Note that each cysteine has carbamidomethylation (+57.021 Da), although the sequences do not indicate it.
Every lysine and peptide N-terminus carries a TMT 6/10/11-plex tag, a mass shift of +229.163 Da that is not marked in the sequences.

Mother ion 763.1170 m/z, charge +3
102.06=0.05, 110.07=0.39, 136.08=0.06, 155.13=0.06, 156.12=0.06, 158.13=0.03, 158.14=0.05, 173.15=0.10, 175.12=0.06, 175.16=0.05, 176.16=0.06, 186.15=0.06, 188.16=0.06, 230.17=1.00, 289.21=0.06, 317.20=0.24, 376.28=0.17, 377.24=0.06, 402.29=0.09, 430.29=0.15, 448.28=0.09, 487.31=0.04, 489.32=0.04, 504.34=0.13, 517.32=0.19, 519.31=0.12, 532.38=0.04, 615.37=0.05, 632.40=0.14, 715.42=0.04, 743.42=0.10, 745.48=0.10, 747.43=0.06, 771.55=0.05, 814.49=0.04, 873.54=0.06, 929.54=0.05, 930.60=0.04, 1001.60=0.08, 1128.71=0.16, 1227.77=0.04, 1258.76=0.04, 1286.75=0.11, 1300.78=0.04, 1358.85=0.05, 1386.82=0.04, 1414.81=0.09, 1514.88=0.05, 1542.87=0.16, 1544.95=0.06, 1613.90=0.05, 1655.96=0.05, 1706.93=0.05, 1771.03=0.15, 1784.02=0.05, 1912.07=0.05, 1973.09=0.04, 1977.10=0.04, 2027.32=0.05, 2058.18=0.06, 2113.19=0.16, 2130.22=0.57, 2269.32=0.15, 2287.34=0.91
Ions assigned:
intact tag	230.17
precursor	2287.34
b1	317.20
b3	517.32
y1	376.28
b9	1542.87
b2	430.29
y10	1771.03
y3	632.40
y2	504.34
b7	1286.75
b5	743.42
y4	745.48
a2	402.29
b8	1414.81
y6	1001.60
y8	1544.95
y5	873.54
a1	289.21
b11	1784.02
b10	1655.96
a9	1514.88
b12	1912.07
y7	1358.85
imm. E	102.06
y3-NH3	615.37
a8	1386.82
y2-NH3	487.31
a7	1258.76
a3	489.32
a5	715.42
Ranked matches:
  SISPEWKQQLQQK (confidence 0.99)
Chemical formula: C95[13C]12H174N23[15N]3O28
Calculated monoisotopic mass: 2286.3305 Da
Error: -0.6 ppm
Backbone bonds with an ion: 11 of 12
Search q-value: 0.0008
From protein: Unconventional myosin-Ic (MYO1C, O00159)
Residues: 862-874
Organism: Homo sapiens
Precursor neutral mass: 2286.329 Da
Residues whose order the peaks leave open: P4-E5

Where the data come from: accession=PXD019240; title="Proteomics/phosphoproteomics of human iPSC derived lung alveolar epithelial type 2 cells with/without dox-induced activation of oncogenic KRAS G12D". The specimen is from Homo sapiens. Experimental condition: strain: iPSC line with NKX2-1 GFP and SFTPC tdTomato reporters; material: iPSC-derived alveolar epithelial type 2 cells; genotype: doxycycline-inducible KRAS G12D in AAVS1; extract: whole proteome; tmt mix: doxycycline vs vehicle. Protein digestion was performed with trypsin. The instrument was Q Exactive HF-X. Processing: isotope clusters collapsed and converted to charge 1; other peaks left as measured.